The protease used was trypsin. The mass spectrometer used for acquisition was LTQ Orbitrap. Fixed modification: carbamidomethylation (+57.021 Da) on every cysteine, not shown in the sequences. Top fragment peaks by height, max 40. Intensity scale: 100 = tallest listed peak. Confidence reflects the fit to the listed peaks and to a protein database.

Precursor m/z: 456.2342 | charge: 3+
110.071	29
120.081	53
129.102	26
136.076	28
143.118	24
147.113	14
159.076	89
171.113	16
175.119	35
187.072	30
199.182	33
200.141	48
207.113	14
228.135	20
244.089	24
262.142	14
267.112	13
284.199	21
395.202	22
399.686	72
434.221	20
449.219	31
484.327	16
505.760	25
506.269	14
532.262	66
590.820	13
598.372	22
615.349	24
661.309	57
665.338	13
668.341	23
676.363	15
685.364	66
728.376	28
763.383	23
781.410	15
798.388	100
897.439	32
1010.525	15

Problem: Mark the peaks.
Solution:
- y1 +R, 175.119
- y3 +GY, 395.202
- y4 +H, 532.262
- y5 +E, 661.309
- y6 2+ +H, 399.686
- y7 +V, 897.439
- y7 2+, 449.219
- y8 +L, 1010.525
- y8 2+, 505.760
- y10 2+ +GI, 590.820
- b2 +DA, 187.072
- b3 +G, 244.089
- a2, 159.076
- int GI-CO, 143.118
- int GI, 171.113
- int HE, 267.112
- int GIL, 284.199
- immonium H, 110.071
- immonium Y, 136.076

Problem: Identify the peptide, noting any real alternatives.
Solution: DAGILVHEHGYR
Confidence in the match: 99%

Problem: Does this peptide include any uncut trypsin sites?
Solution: The peptide contains none.

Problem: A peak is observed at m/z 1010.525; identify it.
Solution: The signal at m/z 1010.525 corresponds to y8, namely the last 8 residues (LVHEHGYR), charge 1+.

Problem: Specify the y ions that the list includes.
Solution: y1, y3, y4, y5, y6, y7, y8 and y10.

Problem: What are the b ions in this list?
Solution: b2 and b3.